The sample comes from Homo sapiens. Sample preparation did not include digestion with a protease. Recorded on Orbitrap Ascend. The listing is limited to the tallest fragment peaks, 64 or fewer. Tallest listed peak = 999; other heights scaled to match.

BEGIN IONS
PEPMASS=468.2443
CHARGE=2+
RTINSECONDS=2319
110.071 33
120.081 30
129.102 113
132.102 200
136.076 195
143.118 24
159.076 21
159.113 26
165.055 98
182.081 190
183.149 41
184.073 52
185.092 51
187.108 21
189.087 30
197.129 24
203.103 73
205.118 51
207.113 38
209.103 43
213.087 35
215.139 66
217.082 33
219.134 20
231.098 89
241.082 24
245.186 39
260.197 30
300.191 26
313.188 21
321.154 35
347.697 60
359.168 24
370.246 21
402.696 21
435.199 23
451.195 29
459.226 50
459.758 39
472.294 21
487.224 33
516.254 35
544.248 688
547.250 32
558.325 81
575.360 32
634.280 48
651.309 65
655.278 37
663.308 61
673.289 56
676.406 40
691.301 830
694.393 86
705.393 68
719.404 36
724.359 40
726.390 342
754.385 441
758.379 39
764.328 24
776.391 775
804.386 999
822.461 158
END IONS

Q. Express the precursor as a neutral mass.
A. 934.474 Da, the result of (m/z minus 1.00728) times 2.

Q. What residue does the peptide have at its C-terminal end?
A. Leucine or isoleucine (L/I).

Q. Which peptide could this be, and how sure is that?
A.
1) SERSSSGLL - firm

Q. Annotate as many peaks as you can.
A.
132.102,y1
189.087,a2
217.082,b2
245.186,y2
402.696,b8^2
547.250,b5
634.280,b6
663.308,a7
673.289,b7-H2O
691.301,b7
719.404,y7
776.391,a8
804.386,b8

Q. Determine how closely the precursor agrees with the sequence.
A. Error in ppm: +2.2 (calculated m/z 468.2433).

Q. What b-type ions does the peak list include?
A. b2, b5, b6, b7 and b8.

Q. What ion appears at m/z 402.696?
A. The peak at m/z 402.696 is the ion b8^2, which here means the first 8 residues (SERSSSGL), charge 2+.